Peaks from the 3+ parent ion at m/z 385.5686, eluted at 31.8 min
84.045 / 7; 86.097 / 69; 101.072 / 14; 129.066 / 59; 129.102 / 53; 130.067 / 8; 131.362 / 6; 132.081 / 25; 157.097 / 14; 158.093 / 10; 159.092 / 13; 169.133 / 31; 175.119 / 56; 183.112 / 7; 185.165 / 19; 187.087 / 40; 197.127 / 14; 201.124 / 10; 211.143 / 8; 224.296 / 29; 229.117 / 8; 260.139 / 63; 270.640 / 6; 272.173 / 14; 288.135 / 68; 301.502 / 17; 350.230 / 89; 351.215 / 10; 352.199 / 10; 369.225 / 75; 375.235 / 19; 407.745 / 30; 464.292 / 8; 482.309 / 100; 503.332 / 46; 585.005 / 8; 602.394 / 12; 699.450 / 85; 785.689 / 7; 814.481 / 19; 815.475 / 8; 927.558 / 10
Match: AGVIDPVKVTR
Certainty: high, 99%
PTMs: none
Elemental formula: C51H91N15O15
Theoretical neutral mass: 1153.6819 Da
Mass error: +1.8 ppm
Share of listed intensity explained: 55%
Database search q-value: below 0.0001
Matched peaks:
| m/z | ion |
|---|---|
| 86.097 | imm L/I |
| 101.072 | a2 |
| 129.066 | b2 |
| 129.102 | internal GV-CO |
| 157.097 | internal GV |
| 158.093 | y1-NH3 |
| 169.133 | internal PV-CO |
| 175.119 | y1 |
| 183.112 | internal VT-H2O |
| 197.127 | internal PV |
| 201.124 | internal VT |
| 229.117 | internal ID |
| 350.230 | y6++ |
| 375.235 | y3 |
| 407.745 | y7++ |
| 464.292 | y8++ |
| 503.332 | y4 |
| 602.394 | y5 |
| 699.450 | y6 |
| 814.481 | y7 |
| 927.558 | y8 |

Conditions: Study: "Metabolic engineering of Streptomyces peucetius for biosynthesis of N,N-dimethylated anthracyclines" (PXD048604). The biological source of the sample is Streptomyces peucetius subsp. caesius. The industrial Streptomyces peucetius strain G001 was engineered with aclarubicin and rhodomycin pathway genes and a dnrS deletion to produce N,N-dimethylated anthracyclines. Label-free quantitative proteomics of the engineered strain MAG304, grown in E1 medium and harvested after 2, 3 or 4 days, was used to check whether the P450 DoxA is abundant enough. Peptides were produced with trypsin as the protease. Precursors were fragmented using HCD; instrument: Q Exactive HF.